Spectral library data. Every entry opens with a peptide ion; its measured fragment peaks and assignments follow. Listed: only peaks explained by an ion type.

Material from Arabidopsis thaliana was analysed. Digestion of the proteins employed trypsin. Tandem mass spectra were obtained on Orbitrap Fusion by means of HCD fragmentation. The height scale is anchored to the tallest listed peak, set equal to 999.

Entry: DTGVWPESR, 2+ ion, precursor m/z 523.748
159.091	460	imm. W
175.119	89	y1
189.087	167	a2
199.071	167	b2-H2O
217.082	118	b2
256.093	491	b3-H2O
262.151	217	y2
274.103	176	b3
329.153	77	y5-NH3^2+
337.666	45	y5^2+
345.176	161	a4
373.172	97	b4
391.193	27	y3
471.220	60	y4-NH3
488.246	728	y4
559.251	56	b5
657.299	48	y5-NH3
674.324	999	y5
773.390	68	y6
830.413	357	y7
Match probability: 0.99

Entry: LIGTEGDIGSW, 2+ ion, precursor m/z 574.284
86.096	561	imm. L/I
159.077	58	GT internal
159.091	405	imm. W
187.086	44	y1-H2O
199.180	729	a2
205.097	999	y1
227.176	167	b2
258.146	41	IGS internal
270.109	60	GTE-H2O internal
274.119	73	y2-H2O
284.088	40	EGD-H2O internal
284.196	47	b3
288.119	45	GTE internal
292.129	412	y2
302.098	64	EGD internal
331.141	170	y3-H2O
349.152	40	y3
385.245	38	b4
403.146	55	TEGD internal
444.220	70	y4-H2O
668.328	71	b7-H2O
686.334	94	b7
Match probability: 0.99

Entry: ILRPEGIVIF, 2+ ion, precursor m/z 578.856
86.096	416	imm. L/I
120.080	165	imm. F
166.085	218	y1
185.164	45	IV-CO internal
199.180	21	a2
213.159	33	IV internal
279.169	184	y2
383.276	62	b3
390.241	44	b7^2+
609.366	44	b5
666.390	97	b6
751.482	136	a7
779.475	574	b7
850.549	402	a8
878.544	999	b8
963.633	140	a9
991.629	153	b9
Match probability: 0.99

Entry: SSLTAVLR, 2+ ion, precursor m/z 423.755
86.096	999	imm. L/I
147.077	248	a2
175.071	180	b2
175.119	261	y1
288.204	127	y2
327.719	111	y6-H2O^2+
387.274	98	y3
458.309	524	y4
559.358	882	y5
672.438	304	y6
Match probability: 0.99

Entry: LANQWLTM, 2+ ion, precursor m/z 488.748
84.044	81	imm. Q-NH3
86.096	999	imm. L/I
87.055	49	imm. N
101.071	62	imm. Q
104.053	149	imm. M
150.058	642	y1
157.133	398	a2
159.092	116	imm. W
185.129	211	b2
187.143	42	LT-CO internal
215.139	70	LT internal
233.096	101	y2-H2O
243.109	274	NQ internal
251.106	544	y2
299.171	87	b3
314.147	112	ANQ internal
315.146	70	QW internal
346.180	170	y3-H2O
427.231	122	b4
429.189	155	NQW internal
500.226	57	ANQW internal
532.260	211	y4-H2O
585.315	69	a5
596.281	70	b5-NH3
613.310	156	b5
726.396	51	b6
774.368	69	y6-H2O
845.394	60	y7-H2O
Match probability: 0.99